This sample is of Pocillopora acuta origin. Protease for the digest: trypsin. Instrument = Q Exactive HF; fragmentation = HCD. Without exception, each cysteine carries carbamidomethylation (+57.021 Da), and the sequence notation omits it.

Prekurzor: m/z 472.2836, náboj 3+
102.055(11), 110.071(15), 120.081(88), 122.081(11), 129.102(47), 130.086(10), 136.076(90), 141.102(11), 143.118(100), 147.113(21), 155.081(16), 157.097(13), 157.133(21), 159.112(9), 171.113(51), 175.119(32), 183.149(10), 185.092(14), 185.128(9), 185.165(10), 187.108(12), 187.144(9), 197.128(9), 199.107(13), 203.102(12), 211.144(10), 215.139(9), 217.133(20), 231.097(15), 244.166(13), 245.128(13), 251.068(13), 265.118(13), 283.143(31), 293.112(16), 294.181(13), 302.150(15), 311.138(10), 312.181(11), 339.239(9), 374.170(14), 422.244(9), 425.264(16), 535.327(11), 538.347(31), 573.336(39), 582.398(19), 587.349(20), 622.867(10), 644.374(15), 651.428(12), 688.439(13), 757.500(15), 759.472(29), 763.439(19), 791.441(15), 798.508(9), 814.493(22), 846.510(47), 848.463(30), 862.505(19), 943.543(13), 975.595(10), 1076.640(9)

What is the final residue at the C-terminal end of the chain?
K (lysine).

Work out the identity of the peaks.
129.10 -> y1-H2O+; 130.09 -> y1-NH3+; 143.12 -> a2+; 147.11 -> y1+; 171.11 -> b2+; 422.24 -> y3+; 535.33 -> y4+; 587.35 -> y10++; 622.87 -> y11++; 763.44 -> y6+; 798.51 -> y7-CH4SO+; 862.51 -> y7+; 975.60 -> y8+; 1076.64 -> y9+

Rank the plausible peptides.
1) GIAPTLVDLIM(+15.99)KK, probability 99%

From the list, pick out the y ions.
y1, y3, y4, y6, y7, y8, y9, y10 and y11.

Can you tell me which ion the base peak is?
m/z 143.118 is a2+: the first 2 residues (GI), charge 1+, minus CO.